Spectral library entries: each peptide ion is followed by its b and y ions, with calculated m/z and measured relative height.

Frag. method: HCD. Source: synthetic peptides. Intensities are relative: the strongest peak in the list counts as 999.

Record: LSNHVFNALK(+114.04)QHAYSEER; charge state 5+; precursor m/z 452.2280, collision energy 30
1) 175.119 | 260 = y(1)
2) 201.123 | 100 = b(2)
3) 226.616 | 30 = b(4)^2
4) 260.622 | 10 = y(4)^2
5) 304.162 | 519 = y(2)
6) 342.153 | 30 = y(5)^2
7) 377.672 | 40 = y(6)^2
8) 406.706 | 110 = b(7)^2
9) 433.204 | 190 = y(3)
10) 442.225 | 40 = b(8)^2
11) 446.201 | 200 = y(7)^2
12) 452.225 | 250 = b(4)
13) 458.897 | 40 = y(10)^3
14) 482.576 | 30 = y(11)^3
15) 498.767 | 20 = b(9)^2
16) 510.231 | 80 = y(8)^2
17) 520.236 | 669 = y(4)
18) 551.294 | 120 = b(5)
19) 631.300 | 999 = y(9)^2
20) 648.322 | 80 = y(15)^3
21) 683.299 | 639 = y(5)
22) 686.336 | 50 = y(16)^3
23) 687.842 | 380 = y(10)^2
24) 698.362 | 70 = b(6)
25) 715.347 | 40 = y(17)^3
26) 723.360 | 190 = y(11)^2
27) 754.337 | 519 = y(6)
28) 780.382 | 60 = y(12)^2
29) 812.405 | 90 = b(7)
30) 853.916 | 20 = y(13)^2
31) 883.442 | 130 = b(8)
32) 891.396 | 340 = y(7)
33) 996.526 | 20 = b(9)
34) 1019.454 | 120 = y(8)

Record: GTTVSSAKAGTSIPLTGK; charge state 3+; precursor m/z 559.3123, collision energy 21
1) 147.113 | 11 = y(1)
2) 159.076 | 65 = b(2)
3) 258.163 | 33 = y(5)^2
4) 260.124 | 33 = b(3)
5) 359.193 | 76 = b(4)
6) 446.225 | 33 = b(5)
7) 515.319 | 206 = y(5)
8) 572.340 | 54 = y(12)^2
9) 615.856 | 163 = y(13)^2
10) 628.403 | 22 = y(6)
11) 659.372 | 999 = y(14)^2
12) 708.906 | 261 = y(15)^2
13) 715.435 | 33 = y(7)
14) 759.430 | 282 = y(16)^2
15) 803.426 | 11 = b(9)
16) 816.483 | 11 = y(8)
17) 873.504 | 11 = y(9)
18) 1048.527 | 22 = b(12)

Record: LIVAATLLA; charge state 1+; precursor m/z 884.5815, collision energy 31
1) 203.139 | 98 = y(2)
2) 227.175 | 705 = b(2)
3) 316.223 | 20 = y(3)
4) 326.244 | 646 = b(3)
5) 397.281 | 607 = b(4)
6) 468.318 | 392 = b(5)
7) 569.366 | 999 = b(6)
8) 682.450 | 333 = b(7)
9) 795.534 | 39 = b(8)

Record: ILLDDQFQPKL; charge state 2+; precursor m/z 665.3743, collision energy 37
1) 132.102 | 80 = y(1)
2) 227.175 | 979 = b(2)
3) 260.197 | 360 = y(2)
4) 357.250 | 999 = y(3)
5) 455.286 | 30 = b(4)
6) 485.308 | 90 = y(4)
7) 570.313 | 50 = b(5)
8) 608.832 | 140 = y(10)^2
9) 632.377 | 140 = y(5)
10) 760.435 | 120 = y(6)
11) 875.462 | 220 = y(7)
12) 990.489 | 450 = y(8)
13) 1103.573 | 589 = y(9)
14) 1216.657 | 90 = y(10)

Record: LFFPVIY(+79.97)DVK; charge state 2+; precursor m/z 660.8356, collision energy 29
1) 147.113 | 20 = y(1)
2) 246.181 | 110 = y(2)
3) 261.160 | 609 = b(2)
4) 408.228 | 60 = b(3)
5) 408.699 | 10 = y(6)^2
6) 457.225 | 340 = y(7)^2
7) 530.759 | 320 = y(8)^2
8) 604.238 | 80 = y(4)
9) 717.322 | 120 = y(5)
10) 816.390 | 120 = y(6)
11) 913.443 | 999 = y(7)
12) 1060.511 | 280 = y(8)
13) 1207.580 | 20 = y(9)

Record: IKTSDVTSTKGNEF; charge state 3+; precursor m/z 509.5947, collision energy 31
1) 166.086 | 999 = y(1)
2) 242.186 | 240 = b(2)
3) 273.150 | 50 = b(5)^2
4) 295.129 | 30 = y(2)
5) 322.684 | 40 = b(6)^2
6) 343.234 | 60 = b(3)
7) 373.208 | 130 = b(7)^2
8) 442.211 | 50 = y(8)^2
9) 545.293 | 500 = b(5)
10) 594.288 | 180 = y(5)
11) 616.828 | 100 = b(12)^2
12) 644.361 | 519 = b(6)
13) 681.349 | 220 = b(13)^2
14) 695.336 | 250 = y(6)
15) 707.346 | 50 = y(13)^2
16) 745.409 | 90 = b(7)
17) 782.368 | 609 = y(7)
18) 832.441 | 30 = b(8)
19) 883.416 | 210 = y(8)
20) 933.489 | 30 = b(9)

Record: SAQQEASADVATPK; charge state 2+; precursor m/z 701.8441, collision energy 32
1) 147.113 | 100 = y(1)
2) 159.076 | 480 = b(2)
3) 244.166 | 999 = y(2)
4) 287.135 | 300 = b(3)
5) 345.213 | 420 = y(3)
6) 415.194 | 170 = b(4)
7) 416.250 | 180 = y(4)
8) 515.319 | 200 = y(5)
9) 544.236 | 140 = b(5)
10) 615.273 | 70 = b(6)
11) 622.810 | 30 = y(12)^2
12) 630.346 | 220 = y(6)
13) 701.383 | 549 = y(7)
14) 788.415 | 789 = y(8)
15) 859.452 | 909 = y(9)
16) 888.369 | 30 = b(9)
17) 988.495 | 809 = y(10)
18) 1116.553 | 460 = y(11)
19) 1244.612 | 40 = y(12)